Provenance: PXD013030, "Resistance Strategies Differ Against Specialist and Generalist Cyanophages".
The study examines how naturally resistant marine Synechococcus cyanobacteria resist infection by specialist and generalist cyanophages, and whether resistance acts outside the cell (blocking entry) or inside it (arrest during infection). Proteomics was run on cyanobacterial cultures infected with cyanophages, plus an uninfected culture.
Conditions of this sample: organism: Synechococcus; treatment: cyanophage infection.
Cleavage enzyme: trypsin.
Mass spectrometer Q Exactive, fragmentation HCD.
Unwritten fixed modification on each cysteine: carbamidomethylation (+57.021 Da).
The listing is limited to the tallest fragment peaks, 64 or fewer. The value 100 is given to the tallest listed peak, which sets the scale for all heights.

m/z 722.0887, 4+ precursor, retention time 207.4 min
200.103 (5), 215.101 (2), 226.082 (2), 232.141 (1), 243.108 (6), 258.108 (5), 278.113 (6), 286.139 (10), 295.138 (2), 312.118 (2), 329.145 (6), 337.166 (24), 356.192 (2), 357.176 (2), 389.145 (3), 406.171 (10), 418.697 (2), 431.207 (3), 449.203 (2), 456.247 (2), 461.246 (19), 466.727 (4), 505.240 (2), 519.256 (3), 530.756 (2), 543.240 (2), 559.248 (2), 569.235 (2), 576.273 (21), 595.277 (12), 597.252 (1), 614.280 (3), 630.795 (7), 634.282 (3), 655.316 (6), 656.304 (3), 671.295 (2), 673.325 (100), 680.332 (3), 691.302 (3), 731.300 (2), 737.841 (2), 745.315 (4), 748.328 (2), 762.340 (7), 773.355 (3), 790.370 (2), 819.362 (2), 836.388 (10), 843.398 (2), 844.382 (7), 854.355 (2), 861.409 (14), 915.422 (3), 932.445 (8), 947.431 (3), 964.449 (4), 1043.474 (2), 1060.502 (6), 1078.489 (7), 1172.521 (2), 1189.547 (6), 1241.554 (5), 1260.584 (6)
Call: LAGNYDQVAQEAVDAVYNQYPN(deam)GATGR
Probability: 0.99
Runners-up: -
PTMs: deamidation on N22 | Calculated monoisotopic mass: 2884.3264 Da | Intensity explained: 83% | Bond coverage: 17 of 26 | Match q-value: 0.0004 | Precursor neutral mass: 2884.326 Da
Labelled peaks:
- internal AQ, 200.103
- internal VD, 215.101
- y2, 232.141
- internal NQ, 243.108
- internal QE, 258.108
- internal NY, 278.113
- internal AVD, 286.139
- internal AQE, 329.145
- y7²⁺, 337.166
- b4, 356.192
- internal AVDA, 357.176
- internal YNQ, 406.171
- y8²⁺, 418.697
- internal DAVY, 449.203
- y5, 461.246
- internal VYNQ, 505.240
- b5, 519.256
- y6-NH3, 559.248
- internal YNQY, 569.235
- y6, 576.273
- b6, 634.282
- y7-H2O, 655.316
- y7-NH3, 656.304
- y7, 673.325
- b7-NH3, 745.315
- b7, 762.340
- y8-NH3, 819.362
- y8, 836.388
- b8-H2O, 843.398
- b8-NH3, 844.382
- b8, 861.409
- b9-NH3, 915.422
- b9, 932.445
- y9, 964.449
- b10-NH3, 1043.474
- b10, 1060.502
- y10, 1078.489
- b11-NH3, 1172.521
- b11, 1189.547
- y11, 1241.554
- b12, 1260.584